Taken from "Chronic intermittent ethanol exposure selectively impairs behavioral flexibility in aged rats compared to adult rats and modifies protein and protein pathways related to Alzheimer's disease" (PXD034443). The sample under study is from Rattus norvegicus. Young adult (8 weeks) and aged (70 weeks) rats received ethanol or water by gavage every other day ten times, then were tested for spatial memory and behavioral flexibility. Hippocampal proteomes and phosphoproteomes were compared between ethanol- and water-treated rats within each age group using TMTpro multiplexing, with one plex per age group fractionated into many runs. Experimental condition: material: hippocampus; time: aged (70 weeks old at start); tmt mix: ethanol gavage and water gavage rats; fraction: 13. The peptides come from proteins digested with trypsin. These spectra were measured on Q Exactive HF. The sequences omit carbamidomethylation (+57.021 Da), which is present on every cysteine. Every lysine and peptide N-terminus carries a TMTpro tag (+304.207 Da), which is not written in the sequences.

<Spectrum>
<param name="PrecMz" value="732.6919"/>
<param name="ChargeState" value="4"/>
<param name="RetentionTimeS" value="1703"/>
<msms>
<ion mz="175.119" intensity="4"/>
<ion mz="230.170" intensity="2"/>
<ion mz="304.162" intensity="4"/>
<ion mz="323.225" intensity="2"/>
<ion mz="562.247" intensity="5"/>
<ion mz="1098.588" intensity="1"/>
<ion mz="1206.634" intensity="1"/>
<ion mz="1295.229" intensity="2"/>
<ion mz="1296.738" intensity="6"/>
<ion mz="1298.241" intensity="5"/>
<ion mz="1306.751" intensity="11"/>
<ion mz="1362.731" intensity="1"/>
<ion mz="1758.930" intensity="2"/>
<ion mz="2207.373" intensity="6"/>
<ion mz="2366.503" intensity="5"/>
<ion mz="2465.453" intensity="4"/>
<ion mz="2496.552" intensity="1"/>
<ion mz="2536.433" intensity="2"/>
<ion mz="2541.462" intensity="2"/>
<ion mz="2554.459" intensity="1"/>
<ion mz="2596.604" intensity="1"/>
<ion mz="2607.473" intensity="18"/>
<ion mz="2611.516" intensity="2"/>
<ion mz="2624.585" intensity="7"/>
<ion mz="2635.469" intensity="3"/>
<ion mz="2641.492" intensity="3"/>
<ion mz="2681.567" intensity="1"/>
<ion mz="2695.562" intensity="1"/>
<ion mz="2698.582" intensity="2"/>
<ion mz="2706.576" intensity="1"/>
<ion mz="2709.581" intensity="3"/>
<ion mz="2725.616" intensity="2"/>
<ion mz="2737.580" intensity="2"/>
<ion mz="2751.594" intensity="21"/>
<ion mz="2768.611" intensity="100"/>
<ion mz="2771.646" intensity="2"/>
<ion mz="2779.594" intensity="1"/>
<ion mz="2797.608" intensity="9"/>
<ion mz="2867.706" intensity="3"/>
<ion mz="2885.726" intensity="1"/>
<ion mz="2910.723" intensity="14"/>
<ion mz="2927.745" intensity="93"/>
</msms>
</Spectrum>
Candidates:
1. KKPLGERPKDEEER (confidence 90%)
Elemental formula: C104[13C]28H223N27[15N]8O37 | Precursor mass error: +1.3 ppm | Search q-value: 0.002 | From protein: La-related protein 7 (Larp7, Q5XI01) | Neutral mass: 2926.738 Da
What each peak is: 175.119 [y1]; 304.162 [y2]; 562.247 [y4]; 1206.634 [y7]; 1362.731 [y8]; 1758.930 [y12]; 2366.503 [b10]; 2624.585 [b12]; 2596.604 [a12]; 2927.745 [precursor]